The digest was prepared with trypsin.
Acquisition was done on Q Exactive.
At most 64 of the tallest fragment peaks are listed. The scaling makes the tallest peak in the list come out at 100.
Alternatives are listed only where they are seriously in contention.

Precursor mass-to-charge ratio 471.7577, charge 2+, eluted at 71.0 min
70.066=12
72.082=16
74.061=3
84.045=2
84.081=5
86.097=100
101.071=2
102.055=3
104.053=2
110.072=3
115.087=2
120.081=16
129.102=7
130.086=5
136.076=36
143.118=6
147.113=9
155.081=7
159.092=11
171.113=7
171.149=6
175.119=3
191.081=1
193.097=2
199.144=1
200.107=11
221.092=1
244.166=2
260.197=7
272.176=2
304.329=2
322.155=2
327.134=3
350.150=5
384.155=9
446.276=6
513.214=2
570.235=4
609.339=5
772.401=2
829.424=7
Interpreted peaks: {"147.11": "y1", "260.20": "y2", "446.28": "y3", "609.34": "y4", "772.40": "y5", "829.42": "y6", "171.11": "b2", "129.10": "y1-H2O", "130.09": "y1-NH3", "143.12": "a2", "193.10": "internal GY-CO", "221.09": "internal GY", "322.16": "internal YW-CO", "327.13": "internal YY", "350.15": "internal YW", "384.16": "internal GYY", "513.21": "internal YYW", "570.24": "internal GYYW", "84.08": "immonium K-NH3", "86.10": "immonium L/I", "136.08": "immonium Y", "159.09": "immonium W"}
Rank 1: LGYYWIK
Match probability: 0.99
Calculated mass: 941.5011 Da
Precursor mass error: -0.3 ppm
Neutral mass: 941.501 Da